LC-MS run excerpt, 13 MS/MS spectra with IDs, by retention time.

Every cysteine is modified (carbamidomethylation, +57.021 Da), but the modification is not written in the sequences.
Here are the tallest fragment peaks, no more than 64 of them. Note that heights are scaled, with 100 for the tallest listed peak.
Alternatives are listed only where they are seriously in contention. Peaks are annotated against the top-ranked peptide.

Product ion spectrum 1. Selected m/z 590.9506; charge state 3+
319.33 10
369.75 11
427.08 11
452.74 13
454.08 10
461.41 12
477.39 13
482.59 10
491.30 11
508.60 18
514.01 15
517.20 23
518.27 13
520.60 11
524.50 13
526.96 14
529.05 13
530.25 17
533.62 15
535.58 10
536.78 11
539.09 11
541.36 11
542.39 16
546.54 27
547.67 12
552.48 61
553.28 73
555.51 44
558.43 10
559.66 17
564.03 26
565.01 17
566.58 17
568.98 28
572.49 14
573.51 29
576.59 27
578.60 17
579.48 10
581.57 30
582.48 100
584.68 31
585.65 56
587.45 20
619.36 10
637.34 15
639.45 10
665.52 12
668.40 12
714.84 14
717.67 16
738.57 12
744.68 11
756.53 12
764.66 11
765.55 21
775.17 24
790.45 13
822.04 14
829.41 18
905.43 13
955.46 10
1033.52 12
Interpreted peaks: b5 2+ at 319.33, b6 2+ at 369.75, y7 2+ at 452.74, b8 2+ or b4-NH3 at 491.30, y8 2+ at 517.20, b5-H2O at 619.36, b5 at 637.34, y6 at 790.45, y8 at 1033.52
What it could be: {"TRHLETENDEENRK": "90%"}
Molecular formula: C70H115N25O29
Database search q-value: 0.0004
Source protein: Palmdelphin (PALMD, A0A6J0SIZ0)
Residues: 163-176
Organism: Pogona vitticeps
Neutral mass: 1769.830 Da

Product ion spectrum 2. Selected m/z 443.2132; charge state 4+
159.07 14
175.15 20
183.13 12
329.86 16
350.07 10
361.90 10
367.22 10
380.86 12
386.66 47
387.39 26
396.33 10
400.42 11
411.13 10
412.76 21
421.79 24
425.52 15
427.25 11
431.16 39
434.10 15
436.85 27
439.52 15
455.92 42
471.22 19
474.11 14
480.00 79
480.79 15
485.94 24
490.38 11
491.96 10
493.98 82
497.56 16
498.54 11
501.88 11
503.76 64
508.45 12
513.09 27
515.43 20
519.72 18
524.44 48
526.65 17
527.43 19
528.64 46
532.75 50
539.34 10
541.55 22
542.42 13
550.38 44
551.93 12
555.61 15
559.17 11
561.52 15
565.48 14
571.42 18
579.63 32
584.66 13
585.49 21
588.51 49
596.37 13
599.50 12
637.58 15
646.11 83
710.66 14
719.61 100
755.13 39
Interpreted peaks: y1 or b2 at 175.15, b8 2+ or y10 3+ at 431.16, y7 2+ at 455.92, y11 3+ or b5 at 480.00, y12 3+ at 503.76, y8 2+ at 524.44, y13 3+ or b14 3+ at 532.75, y9 2+ at 588.51, y10 2+ at 646.11, y11 2+ at 719.61, y12 2+ at 755.13
What it could be: {"SSSAFDQHHELARER": "99%"}
Molecular formula: C73H112N26O26
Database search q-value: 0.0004
Source protein: Protein-serine/threonine kinase (BCKDK, A0ABM5EIM2)
Residues: 33-47
Organism: Pogona vitticeps
Neutral mass: 1768.824 Da

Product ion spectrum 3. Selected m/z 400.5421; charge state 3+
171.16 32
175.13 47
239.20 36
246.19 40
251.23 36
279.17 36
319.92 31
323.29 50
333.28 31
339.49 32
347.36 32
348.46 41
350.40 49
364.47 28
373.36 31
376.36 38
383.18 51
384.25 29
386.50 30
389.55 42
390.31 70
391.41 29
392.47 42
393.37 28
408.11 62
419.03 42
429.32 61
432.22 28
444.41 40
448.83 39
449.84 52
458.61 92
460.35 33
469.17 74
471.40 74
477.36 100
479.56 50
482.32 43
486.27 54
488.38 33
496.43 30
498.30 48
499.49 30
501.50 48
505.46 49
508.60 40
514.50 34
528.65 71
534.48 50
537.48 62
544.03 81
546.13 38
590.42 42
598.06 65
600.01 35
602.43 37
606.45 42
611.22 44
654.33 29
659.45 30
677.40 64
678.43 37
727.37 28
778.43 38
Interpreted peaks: y1 at 175.13, y3 at 333.28, y7 2+ at 339.49, y4 at 390.31, y8 2+ at 408.11, y9 2+ at 458.61, y5 at 477.36, y6 at 590.42, y7-H2O at 659.45, y7 at 677.40, y7 isotope at 678.43
What it could be: {"GGGLTHSLSGGTR": "99%"}
Molecular formula: C48H82N18O18
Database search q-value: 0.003
Source protein: ProSAAS (PCSK1N, A0A6J0VAV9)
Residues: 89-101
Organism: Pogona vitticeps
Neutral mass: 1198.604 Da

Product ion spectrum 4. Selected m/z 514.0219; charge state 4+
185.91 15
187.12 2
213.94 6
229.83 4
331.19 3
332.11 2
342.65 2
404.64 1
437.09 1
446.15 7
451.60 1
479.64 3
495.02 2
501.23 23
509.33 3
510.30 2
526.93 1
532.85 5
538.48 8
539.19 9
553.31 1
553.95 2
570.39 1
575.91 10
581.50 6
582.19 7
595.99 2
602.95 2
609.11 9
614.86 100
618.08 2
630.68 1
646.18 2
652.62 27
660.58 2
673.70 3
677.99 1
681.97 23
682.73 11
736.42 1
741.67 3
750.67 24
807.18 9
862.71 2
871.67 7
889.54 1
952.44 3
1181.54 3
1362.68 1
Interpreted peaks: y14 3+ at 538.48, y15 3+ at 581.50, y10 2+ at 618.08, y12 2+ at 681.97, y13 2+ at 750.67, y14 2+ at 807.18, y12 at 1362.68
What it could be: {"VIVEIHGAETDNDKKQTR": "99%"}
Molecular formula: C86H145N27O31
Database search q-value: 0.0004
Source protein: Phosphoinositide phospholipase C (PLCD1, A0A6J0URU8)
Residues: 675-692
Organism: Pogona vitticeps
Neutral mass: 2052.058 Da

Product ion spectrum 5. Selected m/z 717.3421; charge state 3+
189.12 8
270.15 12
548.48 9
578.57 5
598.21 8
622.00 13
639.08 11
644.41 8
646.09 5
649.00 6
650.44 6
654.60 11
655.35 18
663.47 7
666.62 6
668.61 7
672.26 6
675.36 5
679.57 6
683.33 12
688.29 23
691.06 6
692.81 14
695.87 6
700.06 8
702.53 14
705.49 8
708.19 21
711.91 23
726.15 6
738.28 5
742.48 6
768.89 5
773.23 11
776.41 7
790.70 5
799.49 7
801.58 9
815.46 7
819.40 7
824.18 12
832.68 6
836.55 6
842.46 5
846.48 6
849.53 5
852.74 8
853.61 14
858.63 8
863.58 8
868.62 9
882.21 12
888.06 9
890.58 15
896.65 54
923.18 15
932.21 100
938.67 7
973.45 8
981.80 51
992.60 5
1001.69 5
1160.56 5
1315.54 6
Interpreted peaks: b2 at 189.12, b3-H2O at 270.15, y4 at 548.48, y15 3+ at 622.00, y10 2+ at 639.08, b11 2+ at 644.41, y16 3+ at 654.60, y5 at 663.47, y17 3+ at 688.29, y12 2+ at 773.23, y7 at 863.58, b15 2+ at 882.21, y14 2+ at 896.65, y15-H2O 2+ at 923.18, y15 2+ at 932.21, b16 2+ at 938.67, y16 2+ at 981.80, y8 at 992.60
What it could be: {"STVASCMHRQETVDCLKK": "99%"}
Molecular formula: C86H148N28O30S3
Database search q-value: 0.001
Source protein: calcium/calmodulin-dependent protein kinase (CAMK2A, A0A6J0UR08)
Residues: 275-292
Organism: Pogona vitticeps
Neutral mass: 2149.004 Da

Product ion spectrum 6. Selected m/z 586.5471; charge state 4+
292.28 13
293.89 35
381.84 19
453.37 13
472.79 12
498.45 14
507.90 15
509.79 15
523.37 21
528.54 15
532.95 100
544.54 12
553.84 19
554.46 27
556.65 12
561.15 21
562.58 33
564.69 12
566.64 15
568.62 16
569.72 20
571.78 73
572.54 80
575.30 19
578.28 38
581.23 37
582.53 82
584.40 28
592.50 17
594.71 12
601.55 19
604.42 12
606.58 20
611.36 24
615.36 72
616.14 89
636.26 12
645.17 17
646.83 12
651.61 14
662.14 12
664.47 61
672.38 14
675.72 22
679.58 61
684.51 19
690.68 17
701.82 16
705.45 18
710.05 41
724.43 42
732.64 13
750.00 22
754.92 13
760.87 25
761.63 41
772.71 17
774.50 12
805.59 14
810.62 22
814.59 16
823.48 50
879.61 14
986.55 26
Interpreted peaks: y5 2+ at 293.89, y11 2+ at 571.78, b11 2+ at 601.55, b6 at 611.36, y12 2+ at 615.36, y19 3+ at 664.47, y13 2+ at 679.58, y20 3+ at 710.05, b7 at 724.43, b14 2+ at 750.00, y14 2+ at 760.87, y15 2+ at 810.62, b8 at 823.48, b17 2+ at 879.61, b9 at 986.55
What it could be: {"TDHGAEIVYKSPTVSGDASPRR": "99%"}
Molecular formula: C99H159N31O35
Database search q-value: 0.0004
Source protein: Microtubule-associated protein (LOC110082048, A0ABM5GRP7)
Residues: 578-599
Organism: Pogona vitticeps
Neutral mass: 2342.159 Da

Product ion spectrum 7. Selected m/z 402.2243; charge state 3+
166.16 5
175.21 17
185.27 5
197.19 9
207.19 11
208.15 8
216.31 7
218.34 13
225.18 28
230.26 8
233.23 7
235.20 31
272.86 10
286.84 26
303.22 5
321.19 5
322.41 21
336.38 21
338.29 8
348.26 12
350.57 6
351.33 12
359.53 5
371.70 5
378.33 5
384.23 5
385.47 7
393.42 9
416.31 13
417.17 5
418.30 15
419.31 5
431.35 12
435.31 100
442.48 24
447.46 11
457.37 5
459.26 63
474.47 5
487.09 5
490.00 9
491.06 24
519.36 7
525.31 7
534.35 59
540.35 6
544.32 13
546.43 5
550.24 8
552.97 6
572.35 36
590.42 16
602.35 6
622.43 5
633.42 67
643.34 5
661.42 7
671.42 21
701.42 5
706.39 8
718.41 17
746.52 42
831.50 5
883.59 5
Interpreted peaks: y1 at 175.21, a2 at 197.19, b2-H2O at 207.19, y3 2+ at 218.34, b2 at 225.18, b4 2+ at 230.26, b5 2+ at 286.84, y2-NH3 at 321.19, b6 2+ at 336.38, y2 at 338.29, y3-NH3 at 418.30, y3-NH3 isotope at 419.31, y3 at 435.31, y7 2+ at 442.48, b4 at 459.26, y8 2+ at 491.06, y4 at 534.35, b5 at 572.35, y5 at 633.42, b6 at 671.42, y6 at 746.52, y7 at 883.59
What it could be: {"SHPHIVVPYR": "99%"}
Molecular formula: C56H85N17O13
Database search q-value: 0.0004
Source protein: Amyloid-beta A4 protein (APP, A0ABM5FXM4)
Residues: 107-116
Organism: Pogona vitticeps
Neutral mass: 1203.651 Da

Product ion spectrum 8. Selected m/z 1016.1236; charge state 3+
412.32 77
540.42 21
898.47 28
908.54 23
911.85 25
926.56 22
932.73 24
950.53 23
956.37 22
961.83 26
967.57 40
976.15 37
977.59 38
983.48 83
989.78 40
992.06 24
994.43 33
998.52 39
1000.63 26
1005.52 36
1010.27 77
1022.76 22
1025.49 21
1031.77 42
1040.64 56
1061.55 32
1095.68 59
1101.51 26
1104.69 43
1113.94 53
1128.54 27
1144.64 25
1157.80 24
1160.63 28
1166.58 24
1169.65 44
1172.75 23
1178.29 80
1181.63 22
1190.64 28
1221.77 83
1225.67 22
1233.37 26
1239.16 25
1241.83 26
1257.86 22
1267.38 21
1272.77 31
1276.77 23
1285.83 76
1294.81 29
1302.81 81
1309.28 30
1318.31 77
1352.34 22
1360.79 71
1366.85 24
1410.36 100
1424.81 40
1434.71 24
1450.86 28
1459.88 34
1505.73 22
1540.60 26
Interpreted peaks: y4 at 412.32, y9 at 898.47, y17 2+ or b24 3+ at 911.85, b8-NH3 at 950.53, b8 at 967.57, parent-H2O 3+ at 1010.27, y19 2+ at 1040.64, y10 at 1061.55, b9 at 1095.68, y20 2+ at 1113.94, b20-H2O 2+ or y11-H2O at 1172.75, y21 2+ at 1178.29, b20 2+ at 1181.63, y11 at 1190.64, y22 2+ at 1221.77, b21 2+ at 1239.16, b23-H2O 2+ at 1309.28, b23 2+ at 1318.31, y24 2+ at 1360.79, b24 2+ at 1366.85, y25 2+ at 1410.36, y13 at 1434.71, b26 2+ or y26-H2O 2+ at 1450.86, y26 2+ at 1459.88, y14 at 1505.73
What it could be: {"KVVDYSQFQESDDADEEYGRDSAPPAK": "99%"}
Molecular formula: C130H192N34O51
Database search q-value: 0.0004
Source protein: Nuclear ubiquitous casein and cyclin-dependent kinase substrate 1 isoform X1 (NUCKS1, A0A6J0U226)
Residues: 9-35
Organism: Pogona vitticeps
Neutral mass: 3045.349 Da

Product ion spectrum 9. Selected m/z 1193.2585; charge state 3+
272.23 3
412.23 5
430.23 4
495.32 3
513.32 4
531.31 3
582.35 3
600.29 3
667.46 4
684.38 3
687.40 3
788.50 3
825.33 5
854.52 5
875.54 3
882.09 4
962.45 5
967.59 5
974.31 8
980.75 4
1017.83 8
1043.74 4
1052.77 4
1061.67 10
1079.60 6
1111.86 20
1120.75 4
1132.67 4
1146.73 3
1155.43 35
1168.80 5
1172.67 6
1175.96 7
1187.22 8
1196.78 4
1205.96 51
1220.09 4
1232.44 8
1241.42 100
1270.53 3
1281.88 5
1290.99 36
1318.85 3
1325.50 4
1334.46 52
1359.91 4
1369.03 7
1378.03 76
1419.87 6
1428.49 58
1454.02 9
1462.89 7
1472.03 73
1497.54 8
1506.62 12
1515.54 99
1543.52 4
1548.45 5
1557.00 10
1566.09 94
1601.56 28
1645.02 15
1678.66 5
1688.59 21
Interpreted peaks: b3-H2O at 272.23, b5-H2O at 430.23, b6-H2O at 531.31, y6 at 684.38, y8 at 854.52, y9 at 967.59, y18 2+ at 974.31, y19 2+ at 1017.83, b12-H2O at 1079.60, y21 2+ at 1111.86, y22 2+ at 1155.43, y23 2+ or b25 2+ at 1205.96, y24 2+ at 1241.42, y25 2+ at 1290.99, y26 2+ at 1334.46, y27 2+ at 1378.03, y28 2+ at 1428.49, y29 2+ at 1472.03, y30-H2O 2+ or y30-NH3 2+ at 1506.62, y30 2+ at 1515.54, y31-H2O 2+ at 1557.00, y31 2+ at 1566.09, y32 2+ at 1601.56, y33 2+ at 1645.02, y34 2+ or b19 at 1688.59
What it could be: {"TTSSATSSTSSVATSTSSGQLNRPNSIIGITSAYSR": "99%"}
Molecular formula: C145H245N45O60
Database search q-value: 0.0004
Source protein: Protein phosphatase 1 regulatory subunit (PPP1R12A, A0ABM5GFJ5)
Residues: 773-808
Organism: Pogona vitticeps
Neutral mass: 3576.754 Da

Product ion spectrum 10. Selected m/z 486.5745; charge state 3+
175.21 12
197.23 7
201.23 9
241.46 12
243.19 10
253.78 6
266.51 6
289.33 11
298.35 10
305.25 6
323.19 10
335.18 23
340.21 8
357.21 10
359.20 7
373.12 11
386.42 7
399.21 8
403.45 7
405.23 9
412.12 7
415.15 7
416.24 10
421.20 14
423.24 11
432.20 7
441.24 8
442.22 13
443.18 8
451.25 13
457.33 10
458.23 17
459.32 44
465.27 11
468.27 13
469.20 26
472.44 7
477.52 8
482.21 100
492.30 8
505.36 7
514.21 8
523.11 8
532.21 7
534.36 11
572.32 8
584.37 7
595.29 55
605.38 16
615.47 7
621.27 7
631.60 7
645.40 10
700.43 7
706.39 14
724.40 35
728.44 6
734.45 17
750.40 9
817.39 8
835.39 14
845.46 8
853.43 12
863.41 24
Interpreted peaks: y1 at 175.21, y4 2+ at 298.35, y2 at 335.18, b3 at 421.20, b7-H2O 2+ at 423.24, y3-NH3 at 465.27, y3 at 482.21, b4 at 534.36, y4 at 595.29, b5 at 605.38, y5-H2O or a6 at 706.39, y5 at 724.40, b6 at 734.45, b7-H2O at 845.46, y6 at 853.43, b7 at 863.41
What it could be: {"YKEIAEELFCR": "99%"}
Molecular formula: C65H100N16O20S
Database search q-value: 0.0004
Source protein: AMP deaminase (AMPD2, A0A6J0ULL4)
Residues: 65-75
Organism: Pogona vitticeps
Neutral mass: 1456.702 Da

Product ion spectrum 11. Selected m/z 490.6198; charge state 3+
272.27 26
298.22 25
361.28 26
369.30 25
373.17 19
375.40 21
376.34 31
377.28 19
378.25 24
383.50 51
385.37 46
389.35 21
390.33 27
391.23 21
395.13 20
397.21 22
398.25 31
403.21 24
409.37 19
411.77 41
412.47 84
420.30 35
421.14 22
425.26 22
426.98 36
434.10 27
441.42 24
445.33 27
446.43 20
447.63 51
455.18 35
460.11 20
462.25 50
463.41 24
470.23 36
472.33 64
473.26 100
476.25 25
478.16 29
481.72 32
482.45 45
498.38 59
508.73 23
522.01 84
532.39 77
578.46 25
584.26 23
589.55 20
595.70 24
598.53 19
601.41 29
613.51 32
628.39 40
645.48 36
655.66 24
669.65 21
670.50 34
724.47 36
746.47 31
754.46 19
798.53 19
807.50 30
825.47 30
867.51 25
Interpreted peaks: y2 at 272.27, b5 2+ at 298.22, y3 at 385.37, b4 at 498.38, y4 at 532.39, y5 at 645.48, b6 at 724.47, y6 at 746.47, b7-H2O at 807.50, b7 at 825.47
What it could be: {"RDIIPETLFIPR": "99%"}
Molecular formula: C68H112N18O18
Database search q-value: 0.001
Source protein: Cadherin-10 isoform X1 (CDH10, A0A6J0UFL5)
Residues: 688-699
Organism: Pogona vitticeps
Neutral mass: 1468.838 Da

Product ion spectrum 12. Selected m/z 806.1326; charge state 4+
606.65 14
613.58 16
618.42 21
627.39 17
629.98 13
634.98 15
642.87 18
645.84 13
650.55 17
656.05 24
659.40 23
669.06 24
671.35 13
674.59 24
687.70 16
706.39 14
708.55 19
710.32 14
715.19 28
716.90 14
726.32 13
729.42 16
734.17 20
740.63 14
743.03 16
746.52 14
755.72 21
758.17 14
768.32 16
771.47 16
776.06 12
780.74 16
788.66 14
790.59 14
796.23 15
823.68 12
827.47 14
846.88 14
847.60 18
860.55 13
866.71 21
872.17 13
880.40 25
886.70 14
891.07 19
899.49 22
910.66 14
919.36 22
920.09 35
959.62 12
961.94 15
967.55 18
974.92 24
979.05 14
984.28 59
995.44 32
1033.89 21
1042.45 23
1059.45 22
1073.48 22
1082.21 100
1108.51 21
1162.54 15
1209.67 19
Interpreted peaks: y6 at 618.42, y15 2+ at 847.60, y8 at 880.40, y16 2+ at 891.07, b7 at 899.49, y18 2+ at 984.28, y9 at 995.44, y19 2+ at 1033.89, b8 at 1059.45, y20 2+ at 1082.21, y10 at 1108.51, y11 at 1209.67
What it could be: {"QKFCGMFCPVEGSLENKTIDFDSLSVGR": "99%"}
Molecular formula: C139H217N37O45S3
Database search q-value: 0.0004
Source protein: Dihydropyrimidinase-related protein 2 (DPYSL2, A0A6J0VGG7)
Residues: 37-64
Organism: Pogona vitticeps
Neutral mass: 3220.501 Da

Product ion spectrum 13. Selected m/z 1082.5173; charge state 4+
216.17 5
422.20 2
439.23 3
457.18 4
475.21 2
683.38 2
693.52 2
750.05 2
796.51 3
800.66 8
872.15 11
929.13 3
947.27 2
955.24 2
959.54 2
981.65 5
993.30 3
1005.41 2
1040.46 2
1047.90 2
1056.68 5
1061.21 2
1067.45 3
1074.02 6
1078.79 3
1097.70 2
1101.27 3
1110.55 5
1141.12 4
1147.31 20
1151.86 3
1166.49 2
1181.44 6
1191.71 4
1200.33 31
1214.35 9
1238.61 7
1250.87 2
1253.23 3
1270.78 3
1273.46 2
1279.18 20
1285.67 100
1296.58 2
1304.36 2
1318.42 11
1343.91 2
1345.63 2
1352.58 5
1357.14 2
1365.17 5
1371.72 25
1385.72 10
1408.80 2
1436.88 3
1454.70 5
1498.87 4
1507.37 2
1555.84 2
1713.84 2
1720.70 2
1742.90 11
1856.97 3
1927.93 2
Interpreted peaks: b2 at 216.17, b5-H2O at 457.18, b5 at 475.21, y5 at 683.38, y11 2+ at 693.52, y6 at 796.51, y20 3+ at 800.66, y14 2+ at 872.15, y15 2+ at 929.13, y8 at 981.65, b11-NH3 at 1040.46, y18 2+ at 1101.27, y9 at 1110.55, y30 3+ at 1147.31, y19 2+ at 1151.86, y20 2+ at 1200.33, y32 3+ at 1214.35, y10 at 1238.61, y21 2+ at 1250.87, y22 2+ at 1279.18, b13-H2O at 1296.58, y23 2+ at 1343.91, y37 3+ at 1371.72, y11 at 1385.72, y12 at 1498.87, y26 2+ at 1507.37, y14 at 1742.90, y15 at 1856.97
What it could be: {"SQGTTPDTTPARTPTEEGTPTSEQNPFLFQEGKLFEMTR": "99%"}
Molecular formula: C186H288N50O67S
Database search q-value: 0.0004
Source protein: Ankyrin-2 isoform X1 (ANK2, A0ABM5GJJ7)
Residues: 3067-3105
Organism: Pogona vitticeps
Neutral mass: 4326.040 Da

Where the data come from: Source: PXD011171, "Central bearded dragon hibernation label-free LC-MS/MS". In terms of species, the sample is from Pogona vitticeps. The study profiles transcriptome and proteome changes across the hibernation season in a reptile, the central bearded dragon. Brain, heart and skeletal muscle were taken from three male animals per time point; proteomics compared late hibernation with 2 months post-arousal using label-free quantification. enzyme=trypsin. Spectra from Orbitrap Fusion Lumos. Fragment masses are of low resolution, good to about 0.5 m/z.